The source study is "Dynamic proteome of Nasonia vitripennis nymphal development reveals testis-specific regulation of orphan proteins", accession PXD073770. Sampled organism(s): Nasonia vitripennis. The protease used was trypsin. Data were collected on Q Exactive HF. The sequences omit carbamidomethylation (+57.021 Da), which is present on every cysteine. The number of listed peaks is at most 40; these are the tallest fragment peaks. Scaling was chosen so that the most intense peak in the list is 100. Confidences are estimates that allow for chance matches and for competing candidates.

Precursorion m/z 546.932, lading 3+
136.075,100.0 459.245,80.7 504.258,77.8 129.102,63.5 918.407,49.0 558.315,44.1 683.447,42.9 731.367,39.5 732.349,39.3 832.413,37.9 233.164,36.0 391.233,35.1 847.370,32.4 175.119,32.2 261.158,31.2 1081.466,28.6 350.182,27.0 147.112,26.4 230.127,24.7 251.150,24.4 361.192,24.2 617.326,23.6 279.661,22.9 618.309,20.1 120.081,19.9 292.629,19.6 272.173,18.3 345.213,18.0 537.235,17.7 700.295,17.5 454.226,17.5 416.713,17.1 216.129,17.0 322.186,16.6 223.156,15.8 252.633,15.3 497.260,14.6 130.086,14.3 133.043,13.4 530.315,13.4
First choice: HLAHVYADNNPTMR - confident
Modifications: none | Molecular formula: C70H107N23O21S | Cleavages seen: 10 of 13 | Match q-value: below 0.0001 | Source protein: Peptidase M14 domain-containing protein (A0A7M7QXF9) | Protein's organism: Nasonia vitripennis | Neutral mass: 1637.774 Da | Residues whose order the peaks leave open: H1-L2, P11-M13
Peak assignments:
136.075  immonium Y
175.119  y1
223.156  a2
230.127  b4 2+
251.150  b2
252.633  y4 2+
279.661  b5 2+
322.186  b3
361.192  b6 2+
454.226  b8 2+
459.245  b4
504.258  y4
530.315  a5
558.315  b5
618.309  y5
732.349  y6
847.370  y7
918.407  y8
1081.466  y9